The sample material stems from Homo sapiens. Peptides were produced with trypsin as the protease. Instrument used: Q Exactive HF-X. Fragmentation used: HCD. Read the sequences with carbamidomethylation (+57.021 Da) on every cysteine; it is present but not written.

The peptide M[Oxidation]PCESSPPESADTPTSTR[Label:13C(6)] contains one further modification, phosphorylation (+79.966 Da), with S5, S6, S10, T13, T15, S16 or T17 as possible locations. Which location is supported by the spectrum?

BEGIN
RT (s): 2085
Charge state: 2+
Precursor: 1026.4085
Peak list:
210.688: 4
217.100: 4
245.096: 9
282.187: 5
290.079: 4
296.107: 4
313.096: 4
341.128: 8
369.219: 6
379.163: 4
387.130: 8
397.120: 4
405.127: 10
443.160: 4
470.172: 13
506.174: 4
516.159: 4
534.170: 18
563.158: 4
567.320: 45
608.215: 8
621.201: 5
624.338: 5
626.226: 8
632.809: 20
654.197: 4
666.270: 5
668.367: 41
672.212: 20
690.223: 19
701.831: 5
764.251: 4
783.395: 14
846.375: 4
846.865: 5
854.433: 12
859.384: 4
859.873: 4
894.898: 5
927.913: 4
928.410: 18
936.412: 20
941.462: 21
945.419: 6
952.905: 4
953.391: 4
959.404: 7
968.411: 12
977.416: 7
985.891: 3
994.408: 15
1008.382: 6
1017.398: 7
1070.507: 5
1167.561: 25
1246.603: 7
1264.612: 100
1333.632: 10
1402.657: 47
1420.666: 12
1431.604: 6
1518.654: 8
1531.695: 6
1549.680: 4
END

Checked against b5+ at 621.201 and y13+ at 1431.604: S6 fits, no fit for S5. The ions y9+ at 941.462, y11+ at 1167.561 and y12+ at 1264.612 fit S6 and not S10. y6+ at 668.367, y11+ at 1167.561 and y12+ at 1264.612 can be explained by S6 but not by T13. S6 bears the modification, and the peptide is M[Oxidation]PCESS[Phospho]PPESADTPTSTR[Label:13C(6)].

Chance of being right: 0.99
Assigned peaks:
a2+: 217.100
b2+: 245.096
y2+: 282.187
CE internal: 290.079
b3-CH4SO+: 341.128
y3+: 369.219
b3+: 405.127
b4-CH4SO+: 470.172
a4+: 506.174
b4-H2O+: 516.159
b4+: 534.170
y5+: 567.320
b5+: 621.201
y12++: 632.809
y6+: 668.367
b6-H3PO4+: 690.223
y7+: 783.395
y8+: 854.433
y9+: 941.462
precursor-H3PO4++: 977.416
precursor-CH4SO++: 994.408
precursor-H2O++: 1017.398
y10+: 1070.507
y11+: 1167.561
y12-H2O+: 1246.603
y12+: 1264.612
y13-H3PO4+: 1333.632
y14-H3PO4+: 1420.666
y13+: 1431.604
y14+: 1518.654